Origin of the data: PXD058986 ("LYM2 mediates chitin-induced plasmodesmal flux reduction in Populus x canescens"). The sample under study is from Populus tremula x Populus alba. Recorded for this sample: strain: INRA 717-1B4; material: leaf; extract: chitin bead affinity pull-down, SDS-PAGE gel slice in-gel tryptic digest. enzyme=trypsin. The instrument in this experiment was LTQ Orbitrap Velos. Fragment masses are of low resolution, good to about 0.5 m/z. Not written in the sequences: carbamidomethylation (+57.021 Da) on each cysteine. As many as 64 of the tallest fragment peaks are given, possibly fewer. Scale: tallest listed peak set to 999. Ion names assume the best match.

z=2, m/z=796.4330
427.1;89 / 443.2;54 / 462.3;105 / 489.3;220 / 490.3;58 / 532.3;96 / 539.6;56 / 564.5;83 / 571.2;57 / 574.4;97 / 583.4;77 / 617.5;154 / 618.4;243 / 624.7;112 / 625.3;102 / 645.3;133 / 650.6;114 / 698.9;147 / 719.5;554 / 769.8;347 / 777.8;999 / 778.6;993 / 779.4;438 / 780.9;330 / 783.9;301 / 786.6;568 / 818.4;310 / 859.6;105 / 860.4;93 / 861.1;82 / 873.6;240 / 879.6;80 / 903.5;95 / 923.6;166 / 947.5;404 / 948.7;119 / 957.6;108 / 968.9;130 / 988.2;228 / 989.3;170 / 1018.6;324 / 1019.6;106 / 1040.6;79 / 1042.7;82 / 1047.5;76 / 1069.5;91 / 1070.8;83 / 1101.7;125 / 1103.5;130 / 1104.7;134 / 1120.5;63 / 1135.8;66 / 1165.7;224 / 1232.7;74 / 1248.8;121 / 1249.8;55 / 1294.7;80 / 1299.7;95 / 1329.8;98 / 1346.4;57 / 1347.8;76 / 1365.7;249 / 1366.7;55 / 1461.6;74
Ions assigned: 489.3 y4+; 618.4 y5+; 719.5 y6+; 818.4 y7+; 947.5 y8+; 1018.6 y9+; 1165.7 y10+; 583.4 y10++; 1294.7 y11+; 1365.7 y12+; 427.1 b4+; 574.4 b5+; 645.3 b6+; 873.6 b8+; 1103.5 b10+; 1347.8 y12-H2O+; 1299.7 b12-H2O+; 617.5 a6+; 490.3 y4+ isotope; 1019.6 y9+ isotope; 1366.7 y12+ isotope
Best candidate: ILAEFAEVTETLQK
Certainty: 99%
Lower-ranked matches: none close
Modified residues: none
Precursor error: +0.6 ppm
Share of listed intensity explained: 34%
Backbone bonds with an ion: 9 of 13
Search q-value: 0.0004
Neutral mass: 1590.851 Da
Order not fixed by the main ion series: T11-K14